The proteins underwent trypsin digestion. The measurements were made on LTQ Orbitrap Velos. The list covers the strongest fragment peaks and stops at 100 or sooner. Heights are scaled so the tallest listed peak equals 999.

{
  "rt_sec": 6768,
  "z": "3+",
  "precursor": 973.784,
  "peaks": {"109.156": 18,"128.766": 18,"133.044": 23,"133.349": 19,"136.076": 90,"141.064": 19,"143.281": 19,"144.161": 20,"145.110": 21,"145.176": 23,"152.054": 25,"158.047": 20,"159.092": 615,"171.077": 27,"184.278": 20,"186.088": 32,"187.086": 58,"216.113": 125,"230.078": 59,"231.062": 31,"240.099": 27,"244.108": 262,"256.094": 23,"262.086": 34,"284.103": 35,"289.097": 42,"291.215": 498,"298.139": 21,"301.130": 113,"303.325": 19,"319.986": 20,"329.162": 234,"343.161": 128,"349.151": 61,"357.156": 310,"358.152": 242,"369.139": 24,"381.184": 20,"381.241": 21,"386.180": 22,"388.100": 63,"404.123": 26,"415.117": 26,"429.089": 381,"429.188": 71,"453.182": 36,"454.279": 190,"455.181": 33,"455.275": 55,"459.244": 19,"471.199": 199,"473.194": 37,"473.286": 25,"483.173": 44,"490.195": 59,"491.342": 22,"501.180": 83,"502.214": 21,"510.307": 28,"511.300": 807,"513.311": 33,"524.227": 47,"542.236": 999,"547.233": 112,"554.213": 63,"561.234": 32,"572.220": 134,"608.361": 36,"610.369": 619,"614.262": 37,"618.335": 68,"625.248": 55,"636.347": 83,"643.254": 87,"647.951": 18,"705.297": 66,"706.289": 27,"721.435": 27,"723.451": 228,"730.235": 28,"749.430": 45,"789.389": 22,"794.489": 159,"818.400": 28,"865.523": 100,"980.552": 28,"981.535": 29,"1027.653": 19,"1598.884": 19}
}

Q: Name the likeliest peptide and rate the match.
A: [Acetyl]-AGWNAYIDNLM[Oxidation]ADGTC[Carbamidomethyl]QDAAIVGYK[iTRAQ4plex]
Estimated confidence: very strong, 99%

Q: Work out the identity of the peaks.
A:
* 133.04 = imm. C(cam)
* 136.08 = imm. Y
* 145.11 = intact tag
* 159.09 = imm. W
* 171.08 = b2+
* 186.09 = internal-NA
* 216.11 = internal-GW-CO
* 230.08 = internal-DN
* 244.11 = internal-GW
* 262.09 = internal-TC[Carbamidomethyl]
* 289.10 = internal-C[Carbamidomethyl]Q
* 291.22 = y1+
* 301.13 = internal-WN
* 329.16 = a3+
* 343.16 = internal-IDN
* 349.15 = internal-NAY
* 357.16 = b3+
* 358.15 = internal-GWN
* 404.12 = internal-C[Carbamidomethyl]QD
* 429.19 = internal-GWNA
* 454.28 = y2+
* 471.20 = b4+
* 490.20 = internal-DNLM[Oxidation]
* 511.30 = y3+
* 524.23 = b5-H2O+
* 542.24 = b5+
* 610.37 = y4+
* 705.30 = b6+
* 723.45 = y5+
* 794.49 = y6+
* 865.52 = y7+
* 980.55 = y8+

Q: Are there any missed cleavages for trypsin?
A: None present.

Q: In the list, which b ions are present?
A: b2, b3, b4, b5 and b6.